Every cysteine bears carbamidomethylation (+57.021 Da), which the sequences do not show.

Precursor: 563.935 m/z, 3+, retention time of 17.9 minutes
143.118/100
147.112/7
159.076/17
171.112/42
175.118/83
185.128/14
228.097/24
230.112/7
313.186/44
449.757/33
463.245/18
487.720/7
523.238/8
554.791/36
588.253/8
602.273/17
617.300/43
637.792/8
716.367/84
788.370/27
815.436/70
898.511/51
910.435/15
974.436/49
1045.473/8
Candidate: GLSSAASAAN[Deamidated]ATVEHM[Oxidation]R
ID confidence: probable, 95%
PTMs: deamidation on N10 and oxidation on M16; Elemental formula: C67H112N22O27S; Calculated mass: 1688.7788 Da; Cleavages seen: 9 of 16; Precursor neutral mass: 1688.783 Da
Marked peaks:
143.118: a2
175.118: y1
974.436: y8
171.112: b2
788.370: y6
602.273: y11^2
159.076: internal SA
910.435: y8-CH4SO
637.792: y12^2
588.253: y4
523.238: y9^2
1045.473: y9
487.720: y8^2
230.112: y3^2

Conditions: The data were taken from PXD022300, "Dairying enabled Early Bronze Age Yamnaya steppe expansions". Digestion enzyme: trypsin. Instrument = Q Exactive HF.